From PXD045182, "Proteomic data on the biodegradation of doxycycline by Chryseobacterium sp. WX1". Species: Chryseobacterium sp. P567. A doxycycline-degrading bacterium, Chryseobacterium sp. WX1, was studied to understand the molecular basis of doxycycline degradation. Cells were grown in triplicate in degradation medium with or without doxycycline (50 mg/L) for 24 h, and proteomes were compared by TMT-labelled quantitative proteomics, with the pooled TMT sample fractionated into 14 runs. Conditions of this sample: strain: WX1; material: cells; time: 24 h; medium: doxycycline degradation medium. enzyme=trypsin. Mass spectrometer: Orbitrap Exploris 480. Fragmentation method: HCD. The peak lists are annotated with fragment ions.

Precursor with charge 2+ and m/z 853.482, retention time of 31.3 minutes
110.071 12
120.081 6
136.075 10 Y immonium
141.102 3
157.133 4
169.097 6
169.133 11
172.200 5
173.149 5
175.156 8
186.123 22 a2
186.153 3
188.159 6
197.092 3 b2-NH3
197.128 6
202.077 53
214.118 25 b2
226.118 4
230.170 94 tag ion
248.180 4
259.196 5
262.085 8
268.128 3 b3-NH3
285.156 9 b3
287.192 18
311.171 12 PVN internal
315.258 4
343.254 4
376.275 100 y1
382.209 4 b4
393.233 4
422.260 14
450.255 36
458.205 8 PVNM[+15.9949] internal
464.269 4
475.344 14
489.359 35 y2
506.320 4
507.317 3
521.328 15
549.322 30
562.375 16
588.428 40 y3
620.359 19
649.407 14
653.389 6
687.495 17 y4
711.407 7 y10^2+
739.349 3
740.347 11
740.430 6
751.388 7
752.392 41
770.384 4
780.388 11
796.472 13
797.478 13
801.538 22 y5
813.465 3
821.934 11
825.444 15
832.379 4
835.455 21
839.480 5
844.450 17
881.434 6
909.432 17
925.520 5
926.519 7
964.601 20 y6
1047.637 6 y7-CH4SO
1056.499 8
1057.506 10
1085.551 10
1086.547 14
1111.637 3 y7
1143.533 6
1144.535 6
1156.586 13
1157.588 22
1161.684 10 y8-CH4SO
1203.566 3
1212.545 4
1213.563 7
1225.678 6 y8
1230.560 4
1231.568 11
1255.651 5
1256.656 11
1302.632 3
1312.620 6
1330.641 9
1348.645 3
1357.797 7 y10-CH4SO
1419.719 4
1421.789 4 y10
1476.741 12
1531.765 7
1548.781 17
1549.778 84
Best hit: NVAPVNM[+15.9949]YNVVLK[+229.1629]
Assignment confidence: 0.99
PTMs: oxidation on M7 and a TMT 6/10/11-plex tag on K13
Chemical formula: C74[13C]4H129N18[15N]O21S
Calculated monoisotopic mass: 1704.9436 Da
Observed mass: 1704.949 Da